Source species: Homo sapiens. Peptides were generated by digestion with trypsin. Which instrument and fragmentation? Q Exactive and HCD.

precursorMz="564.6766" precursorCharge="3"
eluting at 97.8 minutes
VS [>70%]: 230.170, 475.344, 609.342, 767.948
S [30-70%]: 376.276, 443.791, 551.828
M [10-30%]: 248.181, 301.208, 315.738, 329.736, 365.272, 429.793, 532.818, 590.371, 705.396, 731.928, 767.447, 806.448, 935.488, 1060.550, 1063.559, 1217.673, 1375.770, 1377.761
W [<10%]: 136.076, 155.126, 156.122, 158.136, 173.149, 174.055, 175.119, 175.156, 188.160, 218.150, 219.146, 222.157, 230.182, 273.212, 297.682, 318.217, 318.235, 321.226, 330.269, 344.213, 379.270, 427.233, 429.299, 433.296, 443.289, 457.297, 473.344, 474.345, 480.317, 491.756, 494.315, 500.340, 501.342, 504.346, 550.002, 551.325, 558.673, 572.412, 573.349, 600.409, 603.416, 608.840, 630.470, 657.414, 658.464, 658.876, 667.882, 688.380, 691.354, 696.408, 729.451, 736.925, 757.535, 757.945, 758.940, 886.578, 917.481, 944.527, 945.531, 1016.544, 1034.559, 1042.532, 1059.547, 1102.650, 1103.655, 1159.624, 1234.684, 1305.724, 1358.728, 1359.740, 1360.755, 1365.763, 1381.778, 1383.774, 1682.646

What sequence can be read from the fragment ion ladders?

The precursor ion (m/z 564.6766, charge 3+) has a neutral mass of 1691.008 Da.

In the y series, reading runs from the C-terminus and begins at water plus a proton (19.018):
y1 376.276: +357.258 = K(+229.16)
y2 475.344: +99.068 = V
y3 590.371: +115.027 = D
y4 705.396: +115.025 = D
y5 806.448: +101.052 = T
y6 935.488: +129.040 = E
y7 1034.559: +99.071 = V
The gap from the last y ion to the whole peptide (MH+) is 657.46, which corresponds to a mass that would fit A + K(+229.16), after taking off the terminal +229.16

b-ion ladder, read starting at the N-terminus, from a single proton (1.007):
b1 301.208: +300.201 = A with the terminal +229.16
b2 658.464: +357.256 = K(+229.16)
b3 757.535: +99.071 = V
b4 886.578: +129.043 = E
b6 1102.650: +216.072 = a mass that would fit D + T, or E + S
b7 1217.673: +115.023 = D
Step from the final b ion to the whole peptide (MH+ - H2O): 456.33 = a mass that would fit K(+229.16) + V

The match is the peptide (tmt)-AK(tmt)VETDDVK(tmt). Its calculated mass is 1691.007 Da.

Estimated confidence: 99%
Explained peaks:
230.170 intact tag
273.212 a_1
301.208 b_1
321.226 b_2-NH3^2
329.736 b_2^2
376.276 y_1
379.270 b_3^2
443.791 b_4^2
475.344 y_2
494.315 b_5^2
551.828 b_6^2
558.673 prec-H2O^3
573.349 y_3-NH3
590.371 y_3
609.342 b_7^2
630.470 a_2
658.464 b_2
658.876 b_8^2
696.408 y_8^2
705.396 y_4
757.535 b_3
806.448 y_5
886.578 b_4
917.481 y_6-H2O
935.488 y_6
1016.544 y_7-H2O
1034.559 y_7
1102.650 b_6
1103.655 b_6 isotope
1217.673 b_7